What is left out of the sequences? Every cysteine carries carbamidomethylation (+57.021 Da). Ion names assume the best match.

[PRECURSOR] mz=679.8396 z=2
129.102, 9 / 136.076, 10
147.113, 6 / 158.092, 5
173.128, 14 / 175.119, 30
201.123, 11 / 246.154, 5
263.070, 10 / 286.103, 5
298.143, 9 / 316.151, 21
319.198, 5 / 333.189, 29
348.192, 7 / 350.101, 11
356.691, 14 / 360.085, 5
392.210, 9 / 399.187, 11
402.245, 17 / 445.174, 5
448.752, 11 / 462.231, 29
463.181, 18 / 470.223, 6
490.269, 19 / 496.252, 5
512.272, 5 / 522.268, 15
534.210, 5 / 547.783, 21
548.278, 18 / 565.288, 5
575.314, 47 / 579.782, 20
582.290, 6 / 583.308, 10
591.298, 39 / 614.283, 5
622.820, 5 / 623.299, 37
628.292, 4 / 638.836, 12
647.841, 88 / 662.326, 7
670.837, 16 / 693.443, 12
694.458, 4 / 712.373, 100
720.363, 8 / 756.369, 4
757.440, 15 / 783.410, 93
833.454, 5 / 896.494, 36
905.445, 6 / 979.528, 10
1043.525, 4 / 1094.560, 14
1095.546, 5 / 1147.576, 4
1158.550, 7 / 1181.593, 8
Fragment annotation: y1-NH3 at 158.092, a2 at 173.128, y1 at 175.119, b2 at 201.123, y2 at 246.154, internal DM[+15.9949] at 263.070, b3-H2O at 298.143, b3 at 316.151, y3 at 333.189, internal SDM[+15.9949] at 350.101, y6²⁺ at 356.691, y7²⁺ at 392.210, b4-CH4SO at 399.187, b4-H2O at 445.174, y8²⁺ at 448.752, y4 at 462.231, b4 at 463.181, y9-CH4SO²⁺ at 490.269, b5-CH4SO at 512.272, y9²⁺ at 522.268, y10-CH4SO²⁺ at 547.783, y5 at 575.314, y10²⁺ at 579.782, b6-CH4SO at 583.308, y11-CH4SO²⁺ at 591.298, y11²⁺ at 623.299, precursor-CH4SO²⁺ at 647.841, precursor-H2O²⁺ at 670.837, y6 at 712.373, b7-CH4SO at 720.363, y7 at 783.410, b8-CH4SO at 833.454, y8 at 896.494, y9-CH4SO at 979.528, y9 at 1043.525, y10-CH4SO at 1094.560, y10 at 1158.550, y11-CH4SO at 1181.593
Rank 1: LSDM[+15.9949]LAHLESAR (0.99)
Calculated mass: 1357.6660 Da; Share of listed intensity explained: 81%; Neutral mass: 1357.665 Da; Order taken from the database: none

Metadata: Recorded for this sample: organism: Metallosphaera javensis and Candidatus Micrarchaeota ARM-1; material: whole cells; treatment: co-culture with symbiont ARM-1. Cleaved with trypsin. Which instrument and fragmentation? Orbitrap Exploris 480 and HCD.